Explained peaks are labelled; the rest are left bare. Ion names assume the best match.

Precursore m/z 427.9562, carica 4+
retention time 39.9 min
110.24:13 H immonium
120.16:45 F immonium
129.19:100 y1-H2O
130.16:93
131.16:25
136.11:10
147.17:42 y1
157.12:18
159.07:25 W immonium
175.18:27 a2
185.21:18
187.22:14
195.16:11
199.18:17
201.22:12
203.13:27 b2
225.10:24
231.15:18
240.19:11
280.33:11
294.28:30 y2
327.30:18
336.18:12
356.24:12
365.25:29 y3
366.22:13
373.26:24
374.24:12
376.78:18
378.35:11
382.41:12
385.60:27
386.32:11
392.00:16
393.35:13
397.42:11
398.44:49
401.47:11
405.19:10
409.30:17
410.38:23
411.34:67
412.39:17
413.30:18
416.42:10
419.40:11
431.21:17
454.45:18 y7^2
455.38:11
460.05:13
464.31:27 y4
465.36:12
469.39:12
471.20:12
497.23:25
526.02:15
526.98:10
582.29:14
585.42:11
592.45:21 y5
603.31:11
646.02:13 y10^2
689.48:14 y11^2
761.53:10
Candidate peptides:
1. TTESHMDWEKVAFK: very high
Elemental formula: C76H113N19O24S | Monoisotopic mass: 1707.7927 Da | Precursor mass error: +1.8 ppm | Share of listed intensity explained: 32% | Protein match: Nucleolar transcription factor 1 (UBTF, P17480) | Protein positions: 48-61 | Taxon: Homo sapiens | Precursor neutral mass: 1707.796 Da

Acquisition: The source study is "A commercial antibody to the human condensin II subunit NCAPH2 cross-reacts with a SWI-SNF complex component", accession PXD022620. Derived from Homo sapiens. Sample details: extract: on-bead tryptic digest of immunoprecipitate; method: Orbitrap Fusion. Cleaved with trypsin. MS2 fragmentation method: HCD. Expect fragment mass errors of up to 0.5 m/z.